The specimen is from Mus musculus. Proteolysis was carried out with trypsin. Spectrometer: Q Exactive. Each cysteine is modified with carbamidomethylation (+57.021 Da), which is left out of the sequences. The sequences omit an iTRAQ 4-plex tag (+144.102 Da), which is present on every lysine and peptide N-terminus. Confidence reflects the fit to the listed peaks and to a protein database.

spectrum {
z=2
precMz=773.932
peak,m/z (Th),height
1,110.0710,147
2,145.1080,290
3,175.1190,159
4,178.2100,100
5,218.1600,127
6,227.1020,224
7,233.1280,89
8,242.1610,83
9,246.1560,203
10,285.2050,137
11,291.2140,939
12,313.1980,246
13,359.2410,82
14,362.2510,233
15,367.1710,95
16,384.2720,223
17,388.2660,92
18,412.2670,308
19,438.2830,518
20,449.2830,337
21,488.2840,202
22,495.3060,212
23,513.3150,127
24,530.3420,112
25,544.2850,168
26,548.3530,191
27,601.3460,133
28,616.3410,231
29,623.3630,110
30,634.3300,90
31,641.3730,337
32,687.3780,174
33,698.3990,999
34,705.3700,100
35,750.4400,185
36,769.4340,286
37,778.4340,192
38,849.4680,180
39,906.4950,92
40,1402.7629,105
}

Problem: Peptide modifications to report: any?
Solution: No, none.

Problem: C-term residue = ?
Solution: K, lysine.

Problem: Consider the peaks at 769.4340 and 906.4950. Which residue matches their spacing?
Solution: The match is histidine (H): gap 137.0610, residue mass 137.0589.

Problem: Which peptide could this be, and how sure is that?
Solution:
* PAVTQHAPYFK: 0.99

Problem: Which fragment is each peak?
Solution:
110.07,imm H
145.11,cleaved tag
242.16,b1
285.21,a2
291.21,y1
313.20,b2
367.17,int. TQH
384.27,a3
412.27,b3
438.28,y2
495.31,b4-H2O
513.32,b4
601.35,y3
623.36,b5-H2O
641.37,b5
698.40,y4
750.44,a6
769.43,y5
778.43,b6
849.47,b7
906.50,y6

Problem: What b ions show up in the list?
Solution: b1, b2, b3, b4, b5, b6 and b7.

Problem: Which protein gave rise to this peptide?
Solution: Thioredoxin-dependent peroxide reductase, mitochondrial (Prdx3, P20108), residues 64 to 74; number of other genes with the same peptide: 1.

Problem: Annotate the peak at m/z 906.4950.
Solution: You are looking at y6 at m/z 906.4950, which corresponds to the last 6 residues (HAPYFK), charge 1+.

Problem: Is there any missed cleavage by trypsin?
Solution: No missed cleavages.